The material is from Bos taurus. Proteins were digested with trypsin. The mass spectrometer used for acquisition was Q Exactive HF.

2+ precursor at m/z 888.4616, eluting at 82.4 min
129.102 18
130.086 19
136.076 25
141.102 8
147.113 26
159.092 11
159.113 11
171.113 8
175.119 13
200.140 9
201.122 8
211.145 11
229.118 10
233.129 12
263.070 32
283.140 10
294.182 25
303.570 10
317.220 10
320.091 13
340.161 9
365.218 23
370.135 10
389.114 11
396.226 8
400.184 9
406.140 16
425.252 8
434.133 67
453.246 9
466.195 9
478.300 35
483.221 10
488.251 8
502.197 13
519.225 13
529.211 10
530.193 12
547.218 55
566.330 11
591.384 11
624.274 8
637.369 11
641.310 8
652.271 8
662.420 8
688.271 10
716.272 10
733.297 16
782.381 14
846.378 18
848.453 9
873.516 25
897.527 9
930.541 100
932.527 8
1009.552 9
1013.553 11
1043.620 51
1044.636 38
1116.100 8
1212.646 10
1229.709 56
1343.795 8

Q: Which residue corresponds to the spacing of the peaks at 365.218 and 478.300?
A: Observed difference: 113.082. Matching residue: leucine or isoleucine (L/I). Residue mass: 113.084.

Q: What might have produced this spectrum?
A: M[Oxidation]DGNIWLGPNAILAFK [very high]

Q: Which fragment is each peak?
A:
147.113 → y1
294.182 → y2
365.218 → y3
478.300 → y4
591.384 → y5
662.420 → y6
873.516 → y8
930.541 → y9
1043.620 → y10
1229.709 → y11
263.070 → b2
320.091 → b3
434.133 → b4
547.218 → b5
733.297 → b6
846.378 → b7
129.102 → y1-H2O
130.086 → y1-NH3
370.135 → b4-CH4SO
483.221 → b5-CH4SO
529.211 → b5-H2O
530.193 → b5-NH3
716.272 → b6-NH3
782.381 → b7-CH4SO
406.140 → a4
519.225 → a5
171.113 → LG internal
283.140 → PNA internal
340.161 → GPNA internal
396.226 → PNAI internal
400.184 → DGNI internal
159.092 → imm. W

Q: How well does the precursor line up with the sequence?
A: The m/z should be 888.4611 in theory, so the error is +0.6 ppm.

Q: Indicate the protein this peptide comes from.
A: L-2-hydroxyglutarate dehydrogenase, mitochondrial (L2HGDH, A7MBI3), residues 319 to 334.

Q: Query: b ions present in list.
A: b2, b3, b4, b5, b6 and b7.